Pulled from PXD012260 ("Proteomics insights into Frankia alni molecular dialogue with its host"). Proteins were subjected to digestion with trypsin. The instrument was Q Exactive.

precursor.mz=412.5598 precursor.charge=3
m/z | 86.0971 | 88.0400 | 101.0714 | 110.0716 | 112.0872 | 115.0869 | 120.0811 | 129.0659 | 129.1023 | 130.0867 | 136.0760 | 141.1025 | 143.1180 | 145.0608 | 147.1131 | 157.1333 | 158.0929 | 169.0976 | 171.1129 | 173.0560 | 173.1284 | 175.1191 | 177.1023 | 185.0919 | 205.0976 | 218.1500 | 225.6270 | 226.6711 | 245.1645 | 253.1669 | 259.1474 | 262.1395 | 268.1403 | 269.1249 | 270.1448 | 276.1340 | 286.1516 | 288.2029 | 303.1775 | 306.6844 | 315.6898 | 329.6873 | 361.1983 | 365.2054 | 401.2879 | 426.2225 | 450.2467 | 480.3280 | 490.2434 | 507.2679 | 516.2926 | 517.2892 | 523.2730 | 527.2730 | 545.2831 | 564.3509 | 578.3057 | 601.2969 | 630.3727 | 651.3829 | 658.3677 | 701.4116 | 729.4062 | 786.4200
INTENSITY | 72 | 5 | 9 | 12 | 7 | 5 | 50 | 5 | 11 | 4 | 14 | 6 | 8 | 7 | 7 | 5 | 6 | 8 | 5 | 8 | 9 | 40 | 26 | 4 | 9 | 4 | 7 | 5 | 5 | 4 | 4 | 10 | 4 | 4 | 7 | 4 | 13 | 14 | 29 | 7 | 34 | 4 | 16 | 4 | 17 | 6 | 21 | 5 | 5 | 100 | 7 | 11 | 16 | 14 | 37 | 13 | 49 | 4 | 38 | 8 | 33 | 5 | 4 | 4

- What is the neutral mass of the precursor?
  In daltons, 1234.658, from (m/z − 1.00728) × 3.

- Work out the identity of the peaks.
  * 86.0971 = Imm-L/I
* 101.0714 = Imm-Q
* 112.0872 = Imm-R-17
* 120.0811 = Imm-F
* 129.0659 = int AG
* 158.0929 = y1-17
* 175.1191 = y1
* 177.1023 = a2
* 185.0919 = int PS
* 205.0976 = b2
* 225.6270 = y3^2
* 276.1340 = int FQ
* 286.1516 = y2-17
* 303.1775 = y2
* 329.6873 = b6^2
* 361.1983 = b3
* 365.2054 = b7^2
* 450.2467 = y3
* 490.2434 = y4-17
* 507.2679 = y4
* 516.2926 = y9^2
* 517.2892 = a5
* 527.2730 = b5-18
* 545.2831 = b5
* 578.3057 = y5
* 630.3727 = a6
* 658.3677 = b6
* 701.4116 = a7
* 729.4062 = b7
* 786.4200 = b8

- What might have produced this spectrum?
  {"GFRPSLAGFQR": 0.99}

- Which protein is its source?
  HipA protein (FRAAL0260, Q0RU08), residues 156 to 166.

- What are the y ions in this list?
  y1, y2, y3, y4, y5 and y9.

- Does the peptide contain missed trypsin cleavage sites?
  No site was missed.